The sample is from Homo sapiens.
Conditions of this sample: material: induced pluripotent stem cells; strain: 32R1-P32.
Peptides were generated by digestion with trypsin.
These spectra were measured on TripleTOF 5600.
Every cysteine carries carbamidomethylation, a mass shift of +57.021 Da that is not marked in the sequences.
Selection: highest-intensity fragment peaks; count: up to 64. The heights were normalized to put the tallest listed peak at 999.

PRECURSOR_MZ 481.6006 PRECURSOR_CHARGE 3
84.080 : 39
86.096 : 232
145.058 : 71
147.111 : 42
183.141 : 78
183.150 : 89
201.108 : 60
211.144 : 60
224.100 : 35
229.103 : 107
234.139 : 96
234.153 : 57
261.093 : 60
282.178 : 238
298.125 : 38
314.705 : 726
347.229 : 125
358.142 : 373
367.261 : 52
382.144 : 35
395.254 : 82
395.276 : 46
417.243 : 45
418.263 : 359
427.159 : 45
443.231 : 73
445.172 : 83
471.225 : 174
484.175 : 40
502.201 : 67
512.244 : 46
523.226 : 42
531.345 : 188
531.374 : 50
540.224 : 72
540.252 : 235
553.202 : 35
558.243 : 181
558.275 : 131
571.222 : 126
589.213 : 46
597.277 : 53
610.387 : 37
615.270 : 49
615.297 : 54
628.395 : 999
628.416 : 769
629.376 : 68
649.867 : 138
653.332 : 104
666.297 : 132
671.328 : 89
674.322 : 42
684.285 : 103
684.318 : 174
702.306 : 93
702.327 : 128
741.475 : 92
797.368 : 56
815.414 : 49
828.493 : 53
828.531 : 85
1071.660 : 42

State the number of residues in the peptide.
Length: 14 residues.

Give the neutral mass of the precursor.
Applying (m/z − 1.00728) × 3 yields 1441.780 Da.

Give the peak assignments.
147.111 [y1]; 234.139 [y2]; 347.229 [y3]; 418.263 [y4]; 531.345 [y5]; 628.395 [y6]; 314.705 [y6²⁺]; 741.475 [y7]; 828.531 [y8]; 649.867 [y12²⁺]; 145.058 [b2]; 502.201 [b5]; 615.270 [b6]; 702.306 [b7]; 610.387 [y6-H2O]; 224.100 [b3-H2O]; 484.175 [b5-H2O]; 597.277 [b6-H2O]; 684.285 [b7-H2O]; 797.368 [b8-H2O]; 211.144 [internal-LP]; 282.178 [internal-PIA]; 358.142 [internal-PME]; 445.172 [internal-SPME]; 471.225 [internal-PMEI]; 84.080 [imm(K-NH3)]; 86.096 [imm(L/I)]

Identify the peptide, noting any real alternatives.
1) GSPMEISLPIALSK, probability 99%

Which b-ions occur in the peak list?
b2, b5, b6 and b7.

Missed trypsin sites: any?
Missed sites: 0.